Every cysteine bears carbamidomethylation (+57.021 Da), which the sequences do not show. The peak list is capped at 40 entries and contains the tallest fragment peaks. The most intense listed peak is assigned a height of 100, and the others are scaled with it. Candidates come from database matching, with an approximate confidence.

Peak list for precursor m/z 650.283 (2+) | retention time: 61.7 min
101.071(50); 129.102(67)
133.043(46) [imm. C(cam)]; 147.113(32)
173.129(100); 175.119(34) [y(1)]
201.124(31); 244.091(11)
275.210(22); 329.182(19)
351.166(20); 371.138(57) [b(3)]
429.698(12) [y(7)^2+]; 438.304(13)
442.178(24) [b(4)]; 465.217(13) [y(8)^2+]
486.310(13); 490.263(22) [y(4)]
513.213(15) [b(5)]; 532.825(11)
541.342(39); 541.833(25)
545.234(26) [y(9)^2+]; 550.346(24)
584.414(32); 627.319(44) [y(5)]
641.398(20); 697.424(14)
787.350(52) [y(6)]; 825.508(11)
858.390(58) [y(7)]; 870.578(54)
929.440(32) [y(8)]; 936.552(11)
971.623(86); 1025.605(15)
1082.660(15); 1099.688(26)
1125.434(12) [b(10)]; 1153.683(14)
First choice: [Glu->pyro-Glu]-EVCAACHSLDR
Posterior probability: 75%
Observed mass: 1298.551 Da

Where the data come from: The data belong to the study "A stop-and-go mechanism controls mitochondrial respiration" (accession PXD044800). The analysed material came from Saccharomyces cerevisiae. The sample: material: mitochondria. The proteins underwent trypsin digestion. Analysis was carried out on Orbitrap Exploris 480.